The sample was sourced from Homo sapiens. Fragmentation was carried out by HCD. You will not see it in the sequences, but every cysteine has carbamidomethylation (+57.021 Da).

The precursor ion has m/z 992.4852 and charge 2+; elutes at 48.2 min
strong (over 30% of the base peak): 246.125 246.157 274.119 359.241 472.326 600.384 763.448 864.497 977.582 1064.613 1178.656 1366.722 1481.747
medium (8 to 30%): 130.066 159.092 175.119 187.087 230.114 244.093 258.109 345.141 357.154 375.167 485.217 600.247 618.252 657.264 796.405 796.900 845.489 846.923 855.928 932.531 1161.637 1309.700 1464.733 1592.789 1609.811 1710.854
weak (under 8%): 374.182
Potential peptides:
#1 SWTQDGMNSLTYQLLAR (prob. 99%)
Elemental formula: C86H134N24O28S; Theoretical neutral mass: 1982.9520 Da; Protein: Beta-1,4-galactosyltransferase 3 (B4GALT3, O60512); Position in protein: 313-329; Precursor neutral mass: 1982.956 Da; Residues the ladder does not order: S1-W2
Peak annotations:
| m/z | ion |
|---|---|
| 159.092 | imm(W) |
| 175.119 | y1 |
| 230.114 | internal TQ |
| 244.093 | internal QD |
| 246.125 | a2 |
| 246.157 | y2 |
| 274.119 | b2 |
| 345.141 | internal TQD |
| 357.154 | b3-H2O |
| 359.241 | y3 |
| 375.167 | b3 |
| 472.326 | y4 |
| 485.217 | b4-H2O |
| 600.247 | b5-H2O |
| 600.384 | y5 |
| 618.252 | b5 |
| 657.264 | b6-H2O |
| 763.448 | y6 |
| 796.405 | y14-H2O++ |
| 796.900 | y14-NH3++ |
| 846.923 | y15-H2O++ |
| 855.928 | y15++ |
| 864.497 | y7 |
| 977.582 | y8 |
| 1064.613 | y9 |
| 1161.637 | y10-NH3 |
| 1178.656 | y10 |
| 1309.700 | y11 |
| 1366.722 | y12 |
| 1481.747 | y13 |
| 1592.789 | y14-NH3 |
| 1609.811 | y14 |
| 1710.854 | y15 |